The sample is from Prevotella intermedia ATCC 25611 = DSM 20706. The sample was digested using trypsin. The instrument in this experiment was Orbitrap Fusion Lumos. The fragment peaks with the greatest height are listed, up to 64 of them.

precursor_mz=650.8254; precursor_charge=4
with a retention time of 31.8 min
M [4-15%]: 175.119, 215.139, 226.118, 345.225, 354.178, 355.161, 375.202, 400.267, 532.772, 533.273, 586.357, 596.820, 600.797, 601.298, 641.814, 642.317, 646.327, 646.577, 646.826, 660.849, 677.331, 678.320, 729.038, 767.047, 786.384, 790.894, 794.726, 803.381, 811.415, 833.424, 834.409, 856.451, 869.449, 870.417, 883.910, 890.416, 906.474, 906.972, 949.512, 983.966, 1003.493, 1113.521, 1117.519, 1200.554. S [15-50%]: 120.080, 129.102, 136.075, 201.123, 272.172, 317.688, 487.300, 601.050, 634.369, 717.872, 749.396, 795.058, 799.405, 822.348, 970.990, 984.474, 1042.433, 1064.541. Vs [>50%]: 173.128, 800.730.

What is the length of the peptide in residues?
22 amino acid residues.

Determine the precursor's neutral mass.
(m/z − 1.00728) × 4 = 2599.272 Da.

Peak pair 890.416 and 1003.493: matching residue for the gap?
Peak-to-peak difference 113.077; matches leucine or isoleucine (L/I), residue mass 113.084.

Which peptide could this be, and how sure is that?
#1 SLTDDKETLYNQKDSIDFSKPR | 99%

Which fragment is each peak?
{"imm. F": 120.08, "imm. Y": 136.08, "a2": 173.13, "y1": 175.12, "b2": 201.12, "LT internal": 215.14, "y2": 272.17, "y5(2+)": 317.69, "y6(2+)": 375.20, "y3": 400.27, "y4": 487.30, "y9(2+)": 532.77, "y13(3+)": 533.27, "y10(2+)": 596.82, "y20(4+)": 600.80, "y20(4+) M+1": 601.05, "y20(4+) M+2": 601.30, "y5": 634.37, "b6-H2O": 642.32, "parent-H2O(4+)": 646.33, "parent-NH3(4+)": 646.58, "parent-NH3(4+) M+1": 646.83, "y11(2+)": 660.85, "y12(2+)": 717.87, "y6": 749.40, "y19(3+)": 767.05, "y13-NH3(2+)": 790.89, "y13(2+)": 799.41, "y20(3+)": 800.73, "b8": 890.42, "y15(2+)": 906.47, "y15(2+) M+1": 906.97, "y8": 949.51, "y16(2+)": 970.99, "b17(2+)": 983.97, "b9": 1003.49, "y9": 1064.54}